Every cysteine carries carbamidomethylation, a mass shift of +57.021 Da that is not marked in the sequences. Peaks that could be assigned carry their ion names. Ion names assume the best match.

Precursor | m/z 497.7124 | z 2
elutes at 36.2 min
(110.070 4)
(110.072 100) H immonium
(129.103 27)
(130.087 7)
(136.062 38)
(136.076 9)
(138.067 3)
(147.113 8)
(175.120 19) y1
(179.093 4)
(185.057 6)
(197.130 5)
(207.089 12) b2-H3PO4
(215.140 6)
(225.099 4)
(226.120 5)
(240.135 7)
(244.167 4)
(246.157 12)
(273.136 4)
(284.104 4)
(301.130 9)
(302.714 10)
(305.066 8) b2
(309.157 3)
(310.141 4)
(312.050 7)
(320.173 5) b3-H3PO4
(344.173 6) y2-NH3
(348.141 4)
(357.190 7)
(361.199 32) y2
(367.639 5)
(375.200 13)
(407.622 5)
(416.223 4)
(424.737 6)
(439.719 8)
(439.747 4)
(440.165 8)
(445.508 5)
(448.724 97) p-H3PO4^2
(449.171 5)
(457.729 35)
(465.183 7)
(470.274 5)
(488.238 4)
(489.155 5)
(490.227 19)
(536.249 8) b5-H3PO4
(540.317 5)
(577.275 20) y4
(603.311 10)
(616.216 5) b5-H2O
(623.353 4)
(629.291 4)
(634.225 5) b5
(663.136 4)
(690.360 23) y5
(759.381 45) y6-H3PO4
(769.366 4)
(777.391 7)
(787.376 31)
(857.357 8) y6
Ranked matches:
1. HS[Phospho]ISEWR | firm, 99%
Elemental formula: C40H60N13O15P | Matched intensity: 49% | Source protein: Membrane-associated phosphatidylinositol transfer protein 2 (PITPNM2, Q9BZ72) | Species: Homo sapiens | Neutral mass: 993.410 Da

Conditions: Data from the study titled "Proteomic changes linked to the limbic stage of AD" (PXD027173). Sample origin: Homo sapiens. Protein digestion was performed with trypsin. Instrument and fragmentation method: Q Exactive HF, HCD.